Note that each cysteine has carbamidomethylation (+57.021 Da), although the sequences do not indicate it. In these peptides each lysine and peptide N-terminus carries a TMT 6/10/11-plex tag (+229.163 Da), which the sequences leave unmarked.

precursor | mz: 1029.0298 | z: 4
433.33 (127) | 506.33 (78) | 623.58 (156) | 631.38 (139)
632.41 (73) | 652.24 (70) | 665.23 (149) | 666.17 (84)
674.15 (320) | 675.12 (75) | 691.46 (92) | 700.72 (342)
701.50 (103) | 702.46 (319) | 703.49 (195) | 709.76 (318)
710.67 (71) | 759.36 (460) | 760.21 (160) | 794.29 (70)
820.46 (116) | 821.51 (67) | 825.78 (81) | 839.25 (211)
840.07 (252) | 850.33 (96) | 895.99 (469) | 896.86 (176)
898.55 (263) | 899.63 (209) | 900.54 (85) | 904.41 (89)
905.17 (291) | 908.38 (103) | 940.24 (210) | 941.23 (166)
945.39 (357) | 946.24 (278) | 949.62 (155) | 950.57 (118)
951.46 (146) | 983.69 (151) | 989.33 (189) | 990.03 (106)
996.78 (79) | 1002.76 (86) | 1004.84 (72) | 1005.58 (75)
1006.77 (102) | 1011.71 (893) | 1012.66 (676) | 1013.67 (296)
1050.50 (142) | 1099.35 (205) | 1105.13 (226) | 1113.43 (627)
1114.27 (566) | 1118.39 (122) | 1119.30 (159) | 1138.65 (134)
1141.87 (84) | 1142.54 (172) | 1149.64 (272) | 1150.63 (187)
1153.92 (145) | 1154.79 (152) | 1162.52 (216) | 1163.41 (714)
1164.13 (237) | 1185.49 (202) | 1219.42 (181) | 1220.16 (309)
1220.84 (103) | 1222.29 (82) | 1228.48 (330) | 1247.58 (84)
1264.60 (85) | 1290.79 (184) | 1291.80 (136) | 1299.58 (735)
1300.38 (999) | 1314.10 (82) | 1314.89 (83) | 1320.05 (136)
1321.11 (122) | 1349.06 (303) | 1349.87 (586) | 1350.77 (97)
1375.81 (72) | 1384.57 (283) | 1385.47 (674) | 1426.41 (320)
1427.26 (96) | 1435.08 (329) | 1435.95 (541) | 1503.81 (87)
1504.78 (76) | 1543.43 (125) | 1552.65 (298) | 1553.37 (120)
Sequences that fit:
1. QCIAPVLPHTAVCLVCGEAGKEDTVEEEEGK	confident, 99%
Molecular formula: C167[13C]12H293N42[15N]3O58S3; Theoretical neutral mass: 4112.0837 Da; Precursor mass error: +1.6 ppm; Explained intensity: 39%; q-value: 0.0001; From protein: Lysine-specific demethylase 2B (KDM2B, Q8NHM5); Species: Homo sapiens; Precursor neutral mass: 4112.090 Da; Residues whose order the peaks leave open: Q1-I3, P5-V6, C16-G17, A19-E22, T24-V25, G30-K31
Labelled peaks:
- 433.33: y2
- 506.33: b7++
- 623.58: b9++
- 631.38: b3
- 632.41: b3 M+1
- 674.15: b10++
- 691.46: y4
- 702.46: b4
- 709.76: b11++
- 759.36: b12++
- 820.46: y5
- 821.51: y5 M+1
- 895.99: b14++
- 898.55: b6
- 945.39: b15++
- 949.62: y6
- 950.57: y6 M+1
- 1002.76: y23+++
- 1004.84: y14++
- 1011.71: b7
- 1012.66: b7 M+1
- 1113.43: y16++
- 1118.39: b18++
- 1149.64: y8
- 1150.63: y8 M+1
- 1162.52: y17++
- 1219.42: y18++
- 1247.58: y9-NH3
- 1264.60: y9
- 1299.58: y19++
- 1349.06: y20++
- 1384.57: y21++
- 1435.08: y22++

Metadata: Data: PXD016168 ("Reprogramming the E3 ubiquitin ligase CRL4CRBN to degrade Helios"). Taxon: Homo sapiens. Recorded for this sample: run type: fraction series; strain: Jurkat; material: cells; health: T-cell acute lymphoblastic leukemia cell line; time: 4 hours; tmt channels: vehicle (DMSO) x3, ALV1 1 µM, ALV2 1 µM; fraction: 10. Digestion protease: trypsin. Fragmentation by CID; spectra measured on Orbitrap Fusion Lumos. Fragments were measured at unit resolution, so match them within 0.5 m/z.